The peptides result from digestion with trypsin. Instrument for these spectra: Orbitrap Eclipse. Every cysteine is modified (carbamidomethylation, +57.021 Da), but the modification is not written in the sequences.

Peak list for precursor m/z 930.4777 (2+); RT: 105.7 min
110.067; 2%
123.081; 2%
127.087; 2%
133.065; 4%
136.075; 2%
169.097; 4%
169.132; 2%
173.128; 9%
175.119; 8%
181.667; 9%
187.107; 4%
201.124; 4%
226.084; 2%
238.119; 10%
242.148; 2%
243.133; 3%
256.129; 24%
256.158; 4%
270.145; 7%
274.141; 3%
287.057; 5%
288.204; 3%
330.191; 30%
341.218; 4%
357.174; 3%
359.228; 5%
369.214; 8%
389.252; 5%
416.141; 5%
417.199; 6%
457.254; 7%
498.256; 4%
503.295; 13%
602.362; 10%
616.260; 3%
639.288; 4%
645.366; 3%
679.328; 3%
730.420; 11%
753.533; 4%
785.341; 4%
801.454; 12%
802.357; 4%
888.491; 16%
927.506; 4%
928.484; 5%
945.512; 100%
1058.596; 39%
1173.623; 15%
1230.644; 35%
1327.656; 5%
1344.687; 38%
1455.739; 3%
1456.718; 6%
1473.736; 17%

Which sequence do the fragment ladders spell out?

The neutral mass is 1858.941 Da for the 2+ precursor at m/z 930.4777.

The y series is read from the C-terminus and starts from water plus a proton (19.018):
y1 175.119: +156.101 = R
y2 288.204: +113.085 = L/I
y3 389.252: +101.048 = T
y4 503.295: +114.043 = N
y5 602.362: +99.067 = V
y6 730.420: +128.058 = Q
y7 801.454: +71.034 = A
y8 888.491: +87.037 = S
y9 945.512: +57.021 = G
y10 1058.596: +113.084 = L/I
y11 1173.623: +115.027 = D
y12 1230.644: +57.021 = G
y13 1344.687: +114.043 = N
y14 1473.736: +129.049 = E
Interval from the last y ion to the full peptide (MH+): 386.21 = a stretch that the mass alone does not identify

Stepping through the b ions from the N-terminus, beginning from a proton (1.007):
b2 187.107: +186.100 = possibly S + V (order not shown)
b3 274.141: +87.034 = S
b? 802.357: +528.216 = a stretch that the mass alone does not identify

Given the precursor mass, the b ion at 274.141 and the y ion at 1473.736 break bonds that are 113.08 apart: L/I

From these steps alone: [186.100 Da]SLENGDLGSAQVNTLR. I and L are not distinguished.

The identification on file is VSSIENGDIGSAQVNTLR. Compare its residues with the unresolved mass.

Gap 186.100 -> VS (186.100)
Total: 1858.938 Da calculated, 1858.941 Da from the precursor.

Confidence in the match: secure, 99%
Matched peaks: 169.097 b2-18, 173.128 internal SI-28, 175.119 y1, 187.107 b2, 201.124 internal SI, 243.133 internal IE, 256.129 b3-18, 274.141 b3, 288.204 y2, 369.214 b4-18, 389.252 y3, 416.141 internal ENGD, 417.199 internal SSIE, 498.256 b5-18, 503.295 y4, 602.362 y5, 730.420 y6, 801.454 y7, 802.357 b8, 888.491 y8, 927.506 y9-18, 928.484 y9-17, 945.512 y9, 1058.596 y10, 1173.623 y11, 1230.644 y12, 1327.656 y13-17, 1344.687 y13, 1473.736 y14